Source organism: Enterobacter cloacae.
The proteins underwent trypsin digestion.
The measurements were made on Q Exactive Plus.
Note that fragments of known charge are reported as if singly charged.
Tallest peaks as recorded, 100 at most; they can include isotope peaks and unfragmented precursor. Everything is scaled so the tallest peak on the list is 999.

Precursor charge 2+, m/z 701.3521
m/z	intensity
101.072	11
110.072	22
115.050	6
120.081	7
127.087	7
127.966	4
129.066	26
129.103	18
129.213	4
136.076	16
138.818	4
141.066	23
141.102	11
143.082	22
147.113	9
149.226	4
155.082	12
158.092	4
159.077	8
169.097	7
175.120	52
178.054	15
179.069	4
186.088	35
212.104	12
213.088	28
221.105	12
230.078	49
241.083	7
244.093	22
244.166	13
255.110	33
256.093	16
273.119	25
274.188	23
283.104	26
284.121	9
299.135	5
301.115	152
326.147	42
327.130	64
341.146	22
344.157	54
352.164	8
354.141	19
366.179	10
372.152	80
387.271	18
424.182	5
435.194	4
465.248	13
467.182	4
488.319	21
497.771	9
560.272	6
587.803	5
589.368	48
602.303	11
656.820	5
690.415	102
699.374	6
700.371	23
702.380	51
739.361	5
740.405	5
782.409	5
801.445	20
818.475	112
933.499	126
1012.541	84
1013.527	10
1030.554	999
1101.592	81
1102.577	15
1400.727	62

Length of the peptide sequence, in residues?
Number of residues: 14.

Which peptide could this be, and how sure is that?
AGGDAPDQTTTIVR
Conf.: very strong, 99%

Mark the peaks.
101.07 a2
115.05 int(GG)
129.07 b2
141.10 int(AP-CO)
158.09 a3
169.10 int(AP)
175.12 y1
186.09 b3
213.09 int(PD)
230.08 int(GGD)
244.09 int(DQ)
273.12 a4
274.19 y2
283.10 b4-H2O
301.12 b4
341.15 int(PDQ)
344.16 a5
354.14 b5-H2O
372.15 b5
387.27 y3
488.32 y4
589.37 y5
690.42 y6
801.45 y7-NH3
818.48 y7
933.50 y8
1012.54 y9-H2O
1013.53 y9-NH3
1030.55 y9
1101.59 y10

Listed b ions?
b2, b3, b4 and b5.

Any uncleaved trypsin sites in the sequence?
Missed cleavages: none.

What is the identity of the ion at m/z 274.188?
m/z 274.188 is due to y2, that is, the last 2 residues (VR), charge 1+.

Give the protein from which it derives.
Phosphate acetyltransferase (DN595_02365, A0AB37VNK8), residues 45 to 58 (not unique: other genes encoding it, 8).